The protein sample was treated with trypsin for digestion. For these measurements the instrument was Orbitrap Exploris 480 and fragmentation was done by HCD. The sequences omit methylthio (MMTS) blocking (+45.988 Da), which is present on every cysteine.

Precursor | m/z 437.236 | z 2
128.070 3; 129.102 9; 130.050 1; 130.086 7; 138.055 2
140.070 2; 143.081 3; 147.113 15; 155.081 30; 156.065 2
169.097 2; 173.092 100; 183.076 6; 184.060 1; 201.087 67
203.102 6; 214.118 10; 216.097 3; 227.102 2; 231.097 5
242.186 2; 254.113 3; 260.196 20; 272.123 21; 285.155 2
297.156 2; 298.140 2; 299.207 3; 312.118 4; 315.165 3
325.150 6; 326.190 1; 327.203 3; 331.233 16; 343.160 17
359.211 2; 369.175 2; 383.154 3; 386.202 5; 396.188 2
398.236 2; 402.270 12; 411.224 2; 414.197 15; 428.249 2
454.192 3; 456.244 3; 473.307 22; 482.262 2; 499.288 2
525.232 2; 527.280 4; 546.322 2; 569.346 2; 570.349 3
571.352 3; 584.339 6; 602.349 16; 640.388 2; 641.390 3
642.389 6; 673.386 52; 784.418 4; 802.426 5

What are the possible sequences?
{"AEAEAAALK": "confident, 99%"}

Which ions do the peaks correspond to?
y1-H2O (129.102); y1-NH3 (130.086); internal-AA (143.081); y1 (147.113); a2 (173.092); b2-H2O (183.076); b2 (201.087); internal-AAA (214.118); y2-H2O (242.186); b3-H2O (254.113); y2 (260.196); b3 (272.123); internal-AAAL (327.203); y3 (331.233); internal-AEAA (343.160); b4-H2O (383.154); y4 (402.270); b5-H2O (454.192); y5 (473.307); b6-H2O (525.232); y6-H2O (584.339); y6 (602.349); y7 (673.386); y8-H2O (784.418); y8 (802.426)

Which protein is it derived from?
Uncharacterized protein (Mp_1g20920, A0AAF6ASG5), residues 133 to 141; number of other genes with the same peptide: 1.